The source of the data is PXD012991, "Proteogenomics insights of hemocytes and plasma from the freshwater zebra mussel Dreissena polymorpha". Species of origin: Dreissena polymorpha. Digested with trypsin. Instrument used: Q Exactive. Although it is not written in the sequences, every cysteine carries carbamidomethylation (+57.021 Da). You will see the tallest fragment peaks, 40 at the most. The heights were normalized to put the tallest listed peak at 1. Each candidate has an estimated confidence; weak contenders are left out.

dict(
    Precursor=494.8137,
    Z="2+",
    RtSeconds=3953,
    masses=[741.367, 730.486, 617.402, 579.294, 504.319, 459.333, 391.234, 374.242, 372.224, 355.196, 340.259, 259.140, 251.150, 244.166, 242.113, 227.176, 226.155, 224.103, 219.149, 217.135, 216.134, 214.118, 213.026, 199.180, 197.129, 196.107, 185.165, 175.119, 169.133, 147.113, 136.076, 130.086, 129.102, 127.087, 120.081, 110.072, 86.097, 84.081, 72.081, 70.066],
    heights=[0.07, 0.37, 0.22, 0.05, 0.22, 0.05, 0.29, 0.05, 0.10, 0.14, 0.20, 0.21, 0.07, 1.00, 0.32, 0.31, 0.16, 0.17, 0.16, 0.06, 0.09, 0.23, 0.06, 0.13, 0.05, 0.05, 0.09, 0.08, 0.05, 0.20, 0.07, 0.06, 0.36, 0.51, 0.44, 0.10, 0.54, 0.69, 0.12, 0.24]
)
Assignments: y1+ +K (147.113), y2+ +P (244.166), y3+ +F (391.234), y4+ +L (504.319), y5+ +I (617.402), y6+ +L (730.486), b2+ +SK[+43.0058] (259.140), b3+ +L (372.224), y1-H2O+ (129.102), y1-NH3+ (130.086), y2-H2O+ (226.155), b2-NH3+ (242.113), b3-NH3+ (355.196), internal-LI-CO (199.180), internal-LI (227.176), internal-LIL (340.259), internal-ILF (374.242), imm P (70.066), imm K-NH3 (84.081), imm L/I (86.097), imm F (120.081)
Sequence: SK[+43.0058]LILFPK, high
Explained intensity: 74%
From protein: 60S ribosomal protein L13 (DPMN_177720, A0A9D4IKG3)
Taxon: Dreissena polymorpha
Order taken from the database: S1-K2